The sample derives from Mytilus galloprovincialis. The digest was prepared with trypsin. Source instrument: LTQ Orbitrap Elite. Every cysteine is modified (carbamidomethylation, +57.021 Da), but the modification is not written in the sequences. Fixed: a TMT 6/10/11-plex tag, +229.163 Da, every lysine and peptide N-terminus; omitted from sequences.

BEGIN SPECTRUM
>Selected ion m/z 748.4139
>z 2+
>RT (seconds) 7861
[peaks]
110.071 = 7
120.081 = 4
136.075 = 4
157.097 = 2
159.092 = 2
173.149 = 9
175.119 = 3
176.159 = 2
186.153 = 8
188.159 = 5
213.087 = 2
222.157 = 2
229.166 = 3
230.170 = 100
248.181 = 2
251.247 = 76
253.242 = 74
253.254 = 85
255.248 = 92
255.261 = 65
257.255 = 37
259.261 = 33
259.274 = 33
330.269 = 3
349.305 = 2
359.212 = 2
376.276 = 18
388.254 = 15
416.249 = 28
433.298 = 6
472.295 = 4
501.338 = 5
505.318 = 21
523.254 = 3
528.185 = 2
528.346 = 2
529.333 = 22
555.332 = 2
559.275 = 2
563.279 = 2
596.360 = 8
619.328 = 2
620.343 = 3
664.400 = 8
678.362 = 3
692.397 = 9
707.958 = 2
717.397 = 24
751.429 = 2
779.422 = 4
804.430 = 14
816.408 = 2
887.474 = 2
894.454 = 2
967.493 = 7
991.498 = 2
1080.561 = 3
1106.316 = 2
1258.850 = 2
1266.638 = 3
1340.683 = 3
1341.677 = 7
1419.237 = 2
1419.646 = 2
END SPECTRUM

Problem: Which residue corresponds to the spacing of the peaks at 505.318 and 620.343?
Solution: A residue mass of 115.027, that of aspartate (D), matches the observed gap of 115.025.

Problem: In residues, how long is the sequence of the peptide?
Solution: Its length is 8 residues.

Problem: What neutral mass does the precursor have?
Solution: 1494.813 Da, found by subtracting 1.00728 from the m/z and multiplying the difference by 2.

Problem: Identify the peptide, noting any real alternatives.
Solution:
* WLYSPDEK | 99%

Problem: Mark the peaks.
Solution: 136.075 imm Y, 159.092 imm W, 230.170 tag ion, 376.276 y1, 388.254 a1, 416.249 b1, 501.338 a2, 505.318 y2, 529.333 b2, 620.343 y3, 664.400 a3, 692.397 b3, 717.397 y4, 751.429 a4, 779.422 b4, 804.430 y5, 967.493 y6, 991.498 b6

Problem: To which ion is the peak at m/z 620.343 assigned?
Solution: The peak at m/z 620.343 is assigned to y3, which represents the last 3 residues (DEK), charge 1+.

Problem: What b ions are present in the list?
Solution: b1, b2, b3, b4 and b6.

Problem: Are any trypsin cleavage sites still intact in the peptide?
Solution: No site was missed.

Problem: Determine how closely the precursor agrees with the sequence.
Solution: With a calculated m/z of 748.4135, the error comes to +0.5 ppm.